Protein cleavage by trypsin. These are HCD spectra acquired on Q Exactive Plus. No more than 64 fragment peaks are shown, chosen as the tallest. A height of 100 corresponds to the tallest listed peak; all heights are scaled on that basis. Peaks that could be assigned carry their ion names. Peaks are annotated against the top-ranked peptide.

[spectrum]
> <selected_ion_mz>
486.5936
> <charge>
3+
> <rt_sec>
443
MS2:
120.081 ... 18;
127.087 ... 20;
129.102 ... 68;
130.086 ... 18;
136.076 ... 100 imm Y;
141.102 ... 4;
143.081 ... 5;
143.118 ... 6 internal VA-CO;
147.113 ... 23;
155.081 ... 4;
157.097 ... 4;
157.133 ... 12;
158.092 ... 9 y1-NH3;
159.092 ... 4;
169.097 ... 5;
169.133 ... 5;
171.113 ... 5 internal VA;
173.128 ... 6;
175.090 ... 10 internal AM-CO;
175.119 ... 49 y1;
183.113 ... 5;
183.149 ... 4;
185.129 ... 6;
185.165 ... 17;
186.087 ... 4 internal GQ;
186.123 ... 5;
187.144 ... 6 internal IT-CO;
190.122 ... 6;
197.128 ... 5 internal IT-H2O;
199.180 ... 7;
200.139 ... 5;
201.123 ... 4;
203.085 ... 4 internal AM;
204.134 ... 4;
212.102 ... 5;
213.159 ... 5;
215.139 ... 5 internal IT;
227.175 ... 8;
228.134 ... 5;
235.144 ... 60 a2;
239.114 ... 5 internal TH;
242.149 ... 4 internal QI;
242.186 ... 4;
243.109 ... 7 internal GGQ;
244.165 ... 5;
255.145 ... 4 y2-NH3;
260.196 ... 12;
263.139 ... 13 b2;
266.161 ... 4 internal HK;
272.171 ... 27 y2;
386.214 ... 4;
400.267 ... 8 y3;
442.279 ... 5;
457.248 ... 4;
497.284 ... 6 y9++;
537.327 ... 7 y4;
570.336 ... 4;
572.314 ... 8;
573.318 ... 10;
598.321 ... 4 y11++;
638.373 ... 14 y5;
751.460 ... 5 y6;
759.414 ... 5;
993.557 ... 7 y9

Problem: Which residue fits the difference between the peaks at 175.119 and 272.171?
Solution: The match is proline (P): gap 97.052, residue mass 97.053.

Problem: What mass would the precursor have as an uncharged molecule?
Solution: The expression (m/z − 1.00728) × 3 evaluates to 1456.759 Da.

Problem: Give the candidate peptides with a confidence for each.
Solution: YVAMGGQITHKPR
Est. probability: 0.99

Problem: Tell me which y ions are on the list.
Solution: y1, y2, y3, y4, y5, y6, y9 and y11.

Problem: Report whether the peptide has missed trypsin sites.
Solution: Missed cleavages: none.

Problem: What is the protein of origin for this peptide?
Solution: Putative Nitrite oxidoreductase, cytochrome c containing membrane subunit (NITMOv2_3640, A0A0K2GHE3, Nitrospira moscoviensis), residues 334 to 346; number of other genes with the same peptide: 2.

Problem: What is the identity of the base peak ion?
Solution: Peak m/z 136.076 -> imm Y: the immonium ion of tyrosine.